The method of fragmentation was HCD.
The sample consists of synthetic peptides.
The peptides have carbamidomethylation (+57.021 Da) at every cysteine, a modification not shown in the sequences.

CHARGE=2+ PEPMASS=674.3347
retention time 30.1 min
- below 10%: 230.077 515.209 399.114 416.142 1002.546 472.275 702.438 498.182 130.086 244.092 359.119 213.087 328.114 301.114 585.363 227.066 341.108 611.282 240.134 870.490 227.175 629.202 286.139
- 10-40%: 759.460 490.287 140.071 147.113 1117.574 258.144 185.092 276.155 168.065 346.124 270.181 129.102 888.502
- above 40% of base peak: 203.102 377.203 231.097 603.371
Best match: TEDNEGVLLTEK (0.99)
Modifications: none; Chemical formula: C56H94N14O24; Calculated monoisotopic mass: 1346.6565 Da; Precursor error: -1.3 ppm
Ions assigned: 129.102 -> y1-H2O+, 130.086 -> y1-NH3+, 147.113 -> y1+, 203.102 -> a2+, 213.087 -> b2-H2O+, 227.175 -> int LL, 230.077 -> int DN, 231.097 -> b2+, 244.092 -> int NE, 258.144 -> y2-H2O+, 270.181 -> int GVL, 276.155 -> y2+, 286.139 -> int EGV, 301.114 -> int NEG, 328.114 -> b3-H2O+, 341.108 -> int EDN-H2O, 346.124 -> b3+, 359.119 -> int EDN, 377.203 -> y3+, 416.142 -> int DNEG, 472.275 -> y4-H2O+, 490.287 -> y4+, 585.363 -> y5-H2O+, 603.371 -> y5+, 629.202 -> b6-NH3+, 702.438 -> y6+, 759.460 -> y7+, 870.490 -> y8-H2O+, 888.502 -> y8+, 1002.546 -> y9+, 1117.574 -> y10+